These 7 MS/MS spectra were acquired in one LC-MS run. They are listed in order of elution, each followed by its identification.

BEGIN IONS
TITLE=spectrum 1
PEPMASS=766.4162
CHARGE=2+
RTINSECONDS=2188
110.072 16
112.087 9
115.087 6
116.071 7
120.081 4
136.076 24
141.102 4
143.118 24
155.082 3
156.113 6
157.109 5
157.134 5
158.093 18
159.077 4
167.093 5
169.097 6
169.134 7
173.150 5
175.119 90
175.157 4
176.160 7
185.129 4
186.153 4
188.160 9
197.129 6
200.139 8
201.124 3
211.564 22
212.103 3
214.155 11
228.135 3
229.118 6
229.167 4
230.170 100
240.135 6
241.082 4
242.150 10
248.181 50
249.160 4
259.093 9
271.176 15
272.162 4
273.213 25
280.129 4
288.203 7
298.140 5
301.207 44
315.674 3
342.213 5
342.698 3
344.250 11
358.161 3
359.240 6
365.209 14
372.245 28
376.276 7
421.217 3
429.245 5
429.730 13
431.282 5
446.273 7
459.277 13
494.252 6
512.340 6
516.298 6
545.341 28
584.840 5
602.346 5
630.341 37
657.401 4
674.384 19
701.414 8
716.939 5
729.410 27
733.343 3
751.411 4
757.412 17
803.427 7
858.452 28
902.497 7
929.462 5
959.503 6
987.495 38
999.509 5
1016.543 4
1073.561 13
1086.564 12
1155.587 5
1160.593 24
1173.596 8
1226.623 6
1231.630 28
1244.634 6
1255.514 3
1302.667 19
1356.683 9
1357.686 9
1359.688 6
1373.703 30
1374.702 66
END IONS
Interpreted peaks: 112.09 [imm(R-NH3)], 157.11 [y1-H2O], 157.13 [int AL-CO], 158.09 [y1-NH3], 159.08 [int AS], 175.12 [y1], 185.13 [int AL], 201.12 [int VE-CO], 229.12 [int VE], 230.17 [tag ion], 241.08 [int EE-H2O], 259.09 [int EE], 271.18 [y2-NH3], 272.16 [int SAL], 273.21 [a1], 288.20 [y2], 301.21 [b1], 342.21 [y3-NH3], 344.25 [a2], 358.16 [int VEE], 359.24 [y3], 372.25 [b2], 429.25 [y4-NH3], 431.28 [a3], 446.27 [y4], 459.28 [b3], 516.30 [b4], 545.34 [y5], 602.35 [a5], 630.34 [b5], 674.38 [y6], 701.41 [a6], 729.41 [b6], 757.41 [precursor-H2O++], 803.43 [y7], 858.45 [b7], 902.50 [y8], 959.50 [a8], 987.50 [b8], 999.51 [y9-NH3], 1016.54 [y9], 1073.56 [y10], 1086.56 [b9], 1155.59 [b10-H2O], 1160.59 [y11], 1173.60 [b10], 1226.62 [b11-H2O], 1231.63 [y12], 1244.63 [b11]
Likeliest peptide: [TMT6plex]-AASGNVEEVSALR [high]

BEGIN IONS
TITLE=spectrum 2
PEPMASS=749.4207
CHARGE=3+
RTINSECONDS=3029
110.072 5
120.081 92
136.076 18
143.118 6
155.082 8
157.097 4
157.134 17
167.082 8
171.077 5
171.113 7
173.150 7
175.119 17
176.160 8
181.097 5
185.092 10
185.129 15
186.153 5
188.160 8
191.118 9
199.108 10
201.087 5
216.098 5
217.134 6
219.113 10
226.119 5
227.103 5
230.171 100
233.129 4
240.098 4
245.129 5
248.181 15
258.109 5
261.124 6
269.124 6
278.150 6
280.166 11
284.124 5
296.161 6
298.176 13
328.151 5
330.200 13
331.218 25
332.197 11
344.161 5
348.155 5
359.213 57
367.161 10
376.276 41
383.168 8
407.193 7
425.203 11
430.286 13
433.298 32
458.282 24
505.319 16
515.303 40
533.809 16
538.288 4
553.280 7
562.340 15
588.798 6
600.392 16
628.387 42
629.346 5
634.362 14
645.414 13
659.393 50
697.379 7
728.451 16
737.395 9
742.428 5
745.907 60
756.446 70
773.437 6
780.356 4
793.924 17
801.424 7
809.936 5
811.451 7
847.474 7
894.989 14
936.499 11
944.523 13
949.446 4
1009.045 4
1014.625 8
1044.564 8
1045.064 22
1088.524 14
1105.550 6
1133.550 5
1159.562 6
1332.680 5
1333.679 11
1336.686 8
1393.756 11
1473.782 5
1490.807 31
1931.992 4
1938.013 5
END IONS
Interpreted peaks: 136.08 [imm(Y)], 230.17 [tag ion], 278.15 [int PPT-H2O], 296.16 [int PPT], 328.15 [int PTE], 331.22 [a1], 359.21 [b1], 376.28 [y1], 425.20 [int PPTE], 430.29 [a2], 458.28 [b2], 505.32 [y2], 515.30 [b3], 533.81 [y6++], 538.29 [int PPTEI], 600.39 [a4], 628.39 [b4], 634.36 [y3], 697.38 [y9++], 728.45 [a5], 737.40 [y10-NH3++], 745.91 [y10++], 756.45 [b5], 773.44 [y4-NH3], 801.42 [y11-NH3++], 809.94 [y11++], 894.99 [y13++], 936.50 [y5-NH3], 944.52 [y14++], 1393.76 [y9], 1473.78 [y10-NH3], 1490.81 [y10]
Likeliest peptide: [TMT6plex]-EVGLQPPTEIYREEK[TMT6plex] [high]

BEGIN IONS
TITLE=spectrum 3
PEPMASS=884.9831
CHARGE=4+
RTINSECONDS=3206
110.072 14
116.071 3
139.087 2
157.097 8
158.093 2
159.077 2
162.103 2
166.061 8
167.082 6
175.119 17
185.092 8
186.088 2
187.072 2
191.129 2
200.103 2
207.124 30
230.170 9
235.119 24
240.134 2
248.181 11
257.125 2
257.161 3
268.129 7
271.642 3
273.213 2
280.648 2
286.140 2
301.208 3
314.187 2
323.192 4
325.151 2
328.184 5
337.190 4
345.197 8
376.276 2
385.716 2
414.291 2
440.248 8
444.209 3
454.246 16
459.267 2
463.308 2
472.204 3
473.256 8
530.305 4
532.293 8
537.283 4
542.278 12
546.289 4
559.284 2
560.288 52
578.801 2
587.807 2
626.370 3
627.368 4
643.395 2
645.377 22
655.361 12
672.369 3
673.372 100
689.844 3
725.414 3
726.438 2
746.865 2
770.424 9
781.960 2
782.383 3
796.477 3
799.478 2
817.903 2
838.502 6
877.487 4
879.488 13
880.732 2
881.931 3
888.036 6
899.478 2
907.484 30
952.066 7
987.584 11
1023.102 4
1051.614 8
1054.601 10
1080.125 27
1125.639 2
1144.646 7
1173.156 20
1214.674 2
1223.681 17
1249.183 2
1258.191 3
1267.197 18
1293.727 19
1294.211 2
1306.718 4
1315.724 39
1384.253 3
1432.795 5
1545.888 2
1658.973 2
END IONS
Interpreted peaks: 110.07 [imm(H)], 157.10 [int GV], 158.09 [y1-NH3], 159.08 [int TG], 167.08 [int PS-H2O], 175.12 [y1], 185.09 [int PS], 186.09 [int GGA], 187.07 [int GE], 200.10 [int AQ], 207.12 [int PH-CO], 230.17 [tag ion], 235.12 [int PH], 240.13 [int PAA], 257.13 [int GGAA], 257.16 [y2-NH3], 268.13 [int PST-H2O], 286.14 [int PST], 337.19 [int PAAP], 345.20 [b1], 454.25 [b6++], 459.27 [y5], 472.20 [int PSTGE], 473.26 [b2], 530.31 [y6], 532.29 [a3], 537.28 [b8-H2O++], 542.28 [b3-H2O], 546.29 [b8++], 560.29 [b3], 587.81 [b9-H2O++], 643.40 [y7], 645.38 [a4], 655.36 [b4-H2O], 673.37 [b4], 689.84 [b11++], 725.41 [y16++], 746.87 [b13++], 770.42 [b5], 781.96 [y17++], 782.38 [b14++], 799.48 [y9], 817.90 [b15++], 838.50 [y18++], 877.49 [y29+++], 879.49 [a6], 880.73 [precursor-NH3++++], 881.93 [b16++], 888.04 [y19++], 907.48 [b6], 952.07 [y20++], 987.58 [y21++], 1023.10 [y22++], 1051.61 [y23++], 1054.60 [y12], 1080.13 [y24++], 1125.64 [y13], 1144.65 [y25++], 1173.16 [y26++], 1214.67 [y27-H2O++], 1223.68 [y27++], 1258.19 [y28-H2O++], 1267.20 [y28++], 1293.73 [y15], 1306.72 [y29-H2O++], 1315.72 [y29++], 1384.25 [y30++], 1545.89 [y17-NH3], 1658.97 [y18-NH3]
Likeliest peptide: [TMT6plex]-DQSIPHPSTGEGGAAQVLIRPAAPGTGVIAGGAVR [high]

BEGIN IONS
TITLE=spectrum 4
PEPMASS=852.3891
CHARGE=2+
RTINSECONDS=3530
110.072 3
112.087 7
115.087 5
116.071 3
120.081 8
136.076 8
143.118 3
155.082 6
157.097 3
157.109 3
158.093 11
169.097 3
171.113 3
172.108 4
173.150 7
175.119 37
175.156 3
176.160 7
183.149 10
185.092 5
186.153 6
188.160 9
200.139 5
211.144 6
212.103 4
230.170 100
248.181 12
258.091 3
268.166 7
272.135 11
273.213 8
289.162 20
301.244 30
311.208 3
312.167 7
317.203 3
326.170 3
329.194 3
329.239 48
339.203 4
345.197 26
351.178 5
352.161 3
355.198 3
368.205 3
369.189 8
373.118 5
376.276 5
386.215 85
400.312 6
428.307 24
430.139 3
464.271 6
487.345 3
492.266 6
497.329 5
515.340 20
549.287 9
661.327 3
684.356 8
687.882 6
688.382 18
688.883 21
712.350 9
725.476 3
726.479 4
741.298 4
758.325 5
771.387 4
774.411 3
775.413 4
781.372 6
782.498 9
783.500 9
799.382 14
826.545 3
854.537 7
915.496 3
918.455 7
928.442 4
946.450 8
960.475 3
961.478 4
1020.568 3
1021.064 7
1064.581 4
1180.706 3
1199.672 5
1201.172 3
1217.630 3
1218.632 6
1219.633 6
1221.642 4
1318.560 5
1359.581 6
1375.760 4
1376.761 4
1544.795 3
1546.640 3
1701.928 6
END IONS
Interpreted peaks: 112.09 [imm(R-NH3)], 120.08 [imm(F)], 136.08 [imm(Y)], 157.11 [y1-H2O], 158.09 [y1-NH3], 175.12 [y1], 212.10 [int GPG], 230.17 [tag ion], 312.17 [y3-NH3], 317.20 [a1], 329.19 [y3], 345.20 [b1], 368.21 [y4-H2O], 369.19 [y4-NH3], 373.12 [int PC[Carbamidomethyl]D], 386.22 [y4], 430.14 [int PC[Carbamidomethyl]DG], 464.27 [a2], 492.27 [b2], 549.29 [b3], 684.36 [a4], 712.35 [b4], 741.30 [y7-NH3], 758.33 [y7], 771.39 [a5], 781.37 [b5-H2O], 799.38 [b5], 918.46 [a6], 928.44 [b6-H2O], 946.45 [b6], 1318.56 [b9], 1359.58 [y12]
Likeliest peptide: [TMT6plex]-DFGYSFPC[Carbamidomethyl]DGPGR [high]
Probable second peptide in the scan: [TMT6plex]-VVSPLGAPLDGK[TMT6plex]GEIAATENR, charge 3, m/z 851.49; its peaks: 289.16 [y2], 428.31 [b2], 515.34 [b3], 661.33 [y6], 725.48 [b5], 774.41 [y7], 782.50 [b6], 960.48 [y9]

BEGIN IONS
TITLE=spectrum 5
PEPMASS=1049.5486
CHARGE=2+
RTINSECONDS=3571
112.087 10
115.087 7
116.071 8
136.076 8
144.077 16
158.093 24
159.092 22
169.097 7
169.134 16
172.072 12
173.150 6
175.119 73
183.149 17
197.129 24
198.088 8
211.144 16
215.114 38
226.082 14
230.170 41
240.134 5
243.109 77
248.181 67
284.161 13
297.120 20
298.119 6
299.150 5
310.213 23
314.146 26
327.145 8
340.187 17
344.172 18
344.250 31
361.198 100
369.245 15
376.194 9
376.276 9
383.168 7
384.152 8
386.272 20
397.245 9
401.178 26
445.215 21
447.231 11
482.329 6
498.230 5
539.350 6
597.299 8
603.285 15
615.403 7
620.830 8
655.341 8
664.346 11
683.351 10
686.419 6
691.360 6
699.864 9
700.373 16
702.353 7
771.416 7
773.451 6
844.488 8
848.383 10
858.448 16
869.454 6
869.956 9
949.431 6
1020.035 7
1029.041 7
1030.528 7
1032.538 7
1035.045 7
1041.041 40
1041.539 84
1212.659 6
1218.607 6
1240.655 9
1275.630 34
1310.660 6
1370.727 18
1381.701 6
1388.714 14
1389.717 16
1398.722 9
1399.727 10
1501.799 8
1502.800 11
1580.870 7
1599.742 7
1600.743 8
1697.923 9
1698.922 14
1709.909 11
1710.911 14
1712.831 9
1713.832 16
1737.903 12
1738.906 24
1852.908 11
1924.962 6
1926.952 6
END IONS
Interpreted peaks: 112.09 [imm(R-NH3)], 136.08 [imm(Y)], 158.09 [y1-NH3], 159.09 [imm(W)], 175.12 [y1], 230.17 [tag ion], 340.19 [int PLE], 344.17 [y2-NH3], 361.20 [y2], 386.27 [b1], 482.33 [b2-NH3], 539.35 [b3-NH3], 620.83 [b9++], 655.34 [b10-H2O++], 664.35 [b10++], 683.35 [y5-NH3], 686.42 [b4-NH3], 699.86 [b11++], 700.37 [y5], 771.42 [y6], 773.45 [b5-NH3], 844.49 [b6-NH3], 858.45 [y7], 869.45 [b14++], 869.96 [b14++ 13C], 1041.04 [precursor-NH3++], 1041.54 [precursor-NH3++ 13C], 1212.66 [a9], 1240.66 [b9], 1310.66 [b10-NH3], 1370.73 [a11], 1381.70 [b11-NH3], 1398.72 [b11], 1399.73 [b11 13C], 1599.74 [y14], 1600.74 [y14 13C], 1709.91 [a14], 1710.91 [a14 13C], 1712.83 [y15], 1713.83 [y15 13C], 1737.90 [b14], 1738.91 [b14 13C]
Likeliest peptide: [TMT6plex]-RLGFSAYSESAPLEWR [fairly high]

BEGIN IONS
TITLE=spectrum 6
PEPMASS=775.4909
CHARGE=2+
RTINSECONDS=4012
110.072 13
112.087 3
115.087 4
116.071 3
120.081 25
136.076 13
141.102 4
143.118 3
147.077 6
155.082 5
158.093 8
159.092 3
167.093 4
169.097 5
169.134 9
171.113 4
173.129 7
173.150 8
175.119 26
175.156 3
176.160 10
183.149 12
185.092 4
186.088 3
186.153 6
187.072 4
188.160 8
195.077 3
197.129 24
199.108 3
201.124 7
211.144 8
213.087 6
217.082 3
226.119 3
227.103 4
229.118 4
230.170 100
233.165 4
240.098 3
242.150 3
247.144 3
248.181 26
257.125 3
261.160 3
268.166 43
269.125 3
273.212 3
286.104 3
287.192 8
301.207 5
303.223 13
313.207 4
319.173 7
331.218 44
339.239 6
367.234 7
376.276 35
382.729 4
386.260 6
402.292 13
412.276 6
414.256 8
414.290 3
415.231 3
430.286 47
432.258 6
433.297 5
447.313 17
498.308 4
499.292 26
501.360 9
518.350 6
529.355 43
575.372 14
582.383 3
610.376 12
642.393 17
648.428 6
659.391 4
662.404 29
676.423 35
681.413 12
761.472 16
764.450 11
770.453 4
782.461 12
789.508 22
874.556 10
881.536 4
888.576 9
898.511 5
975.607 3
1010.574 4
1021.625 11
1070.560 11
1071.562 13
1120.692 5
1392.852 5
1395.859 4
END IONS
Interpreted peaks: 120.08 [imm(F)], 230.17 [tag ion], 303.22 [a1], 331.22 [b1], 376.28 [y1], 402.29 [a2], 412.28 [b2-H2O], 430.29 [b2], 447.31 [y2], 501.36 [a3], 518.35 [y3], 529.36 [b3], 575.37 [y4], 648.43 [a4], 662.40 [y5], 676.42 [b4], 761.47 [y6], 789.51 [b5], 874.56 [y7], 888.58 [b6], 975.61 [b7], 1021.63 [y8], 1120.69 [y9]
Likeliest peptide: [TMT6plex]-TVVFLVSGAAK[TMT6plex] [high]

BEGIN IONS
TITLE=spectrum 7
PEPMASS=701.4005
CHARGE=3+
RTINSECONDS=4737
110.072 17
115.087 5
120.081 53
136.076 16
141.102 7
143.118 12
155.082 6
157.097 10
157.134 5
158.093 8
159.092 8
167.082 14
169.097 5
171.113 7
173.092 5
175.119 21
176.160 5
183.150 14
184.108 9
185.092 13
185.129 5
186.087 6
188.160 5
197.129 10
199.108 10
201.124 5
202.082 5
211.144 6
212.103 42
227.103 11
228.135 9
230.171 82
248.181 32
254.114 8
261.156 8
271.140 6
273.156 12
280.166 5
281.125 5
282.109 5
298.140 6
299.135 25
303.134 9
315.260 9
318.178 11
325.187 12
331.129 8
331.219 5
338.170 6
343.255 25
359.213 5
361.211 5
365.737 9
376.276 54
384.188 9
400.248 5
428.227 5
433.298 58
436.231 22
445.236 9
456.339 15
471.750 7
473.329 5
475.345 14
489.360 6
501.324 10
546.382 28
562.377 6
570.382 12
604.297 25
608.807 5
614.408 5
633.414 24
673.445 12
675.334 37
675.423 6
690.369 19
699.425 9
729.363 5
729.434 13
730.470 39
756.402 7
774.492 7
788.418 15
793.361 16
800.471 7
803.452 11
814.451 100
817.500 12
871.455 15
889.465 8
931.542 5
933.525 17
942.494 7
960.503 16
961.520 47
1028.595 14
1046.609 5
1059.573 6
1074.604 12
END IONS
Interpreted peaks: 120.08 [imm(F)], 230.17 [tag ion], 281.13 [int PNS-H2O], 299.14 [int PNS], 315.26 [a1], 325.19 [int IPN], 343.26 [b1], 365.74 [y5++], 376.28 [y1], 400.25 [y6-H2O++], 433.30 [y2], 456.34 [b2], 546.38 [y3], 570.38 [b3], 633.41 [y4], 699.43 [b4], 730.47 [y5], 800.47 [y6-NH3], 814.45 [b5], 817.50 [y6], 931.54 [y7], 933.53 [a6], 961.52 [b6], 1028.60 [y8], 1046.61 [a7], 1074.60 [b7]
Likeliest peptide: [TMT6plex]-LLNEDFIPNSPSLGK[TMT6plex] [high]

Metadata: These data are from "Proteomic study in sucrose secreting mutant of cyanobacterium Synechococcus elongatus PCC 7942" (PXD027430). Sample from Synechococcus elongatus PCC 7942 = FACHB-805. Proteomic analysis of a Synechococcus elongatus PCC 7942 strain engineered for inducible sucrose secretion, to see how sucrose export changes the proteome. Samples were TMT-labelled and pooled, so the single run holds several conditions mixed together. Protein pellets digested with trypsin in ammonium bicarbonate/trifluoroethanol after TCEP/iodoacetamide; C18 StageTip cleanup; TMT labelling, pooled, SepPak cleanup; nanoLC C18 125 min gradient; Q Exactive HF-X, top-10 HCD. Conditions of this sample: strain: PCC 7942. The proteins were cleaved with trypsin.